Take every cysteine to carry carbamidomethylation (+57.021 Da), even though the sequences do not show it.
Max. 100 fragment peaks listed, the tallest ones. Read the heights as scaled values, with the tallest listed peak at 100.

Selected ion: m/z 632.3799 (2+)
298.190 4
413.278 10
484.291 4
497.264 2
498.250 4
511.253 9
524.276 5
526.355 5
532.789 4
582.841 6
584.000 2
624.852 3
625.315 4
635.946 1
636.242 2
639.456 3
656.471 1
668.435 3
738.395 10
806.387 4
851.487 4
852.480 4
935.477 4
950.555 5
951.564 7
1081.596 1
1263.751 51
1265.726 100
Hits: {"VK[+86.0368]VLLQAHNR": 0.85}
Mods: hydroxyisobutyrylation on K2
Formula: C56H98N18O15
Theoretical neutral mass: 1262.7459 Da
Precursor mass error: -0.5 ppm
Matched intensity: 38%
Backbone bonds with an ion: 6 of 9
Protein match: Solute carrier family 25 member 16 (Slc25a16, Q8C0K5)
Taxon: Mus musculus
Neutral mass: 1262.745 Da
Peak annotations: y4 at 497.264; y5 +Q at 625.315; y6 +L at 738.395; y7 +L at 851.487; y8 +V at 950.555; y9 2+ +K[+86.0368] at 582.841; b3 +VK[+86.0368]V at 413.278; b4 +L at 526.355; b5 +L at 639.456; precursor at 1263.751

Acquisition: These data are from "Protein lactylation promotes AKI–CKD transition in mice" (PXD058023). Organism(s): Mus musculus. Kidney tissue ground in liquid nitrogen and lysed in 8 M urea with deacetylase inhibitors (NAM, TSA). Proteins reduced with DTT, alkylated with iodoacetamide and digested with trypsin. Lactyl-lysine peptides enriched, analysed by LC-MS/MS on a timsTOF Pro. Protein digestion was performed with trypsin. The instrument used was timsTOF Pro. These are deconvoluted peaks, so an ion of higher charge, the precursor included, can appear at its 1+ m/z.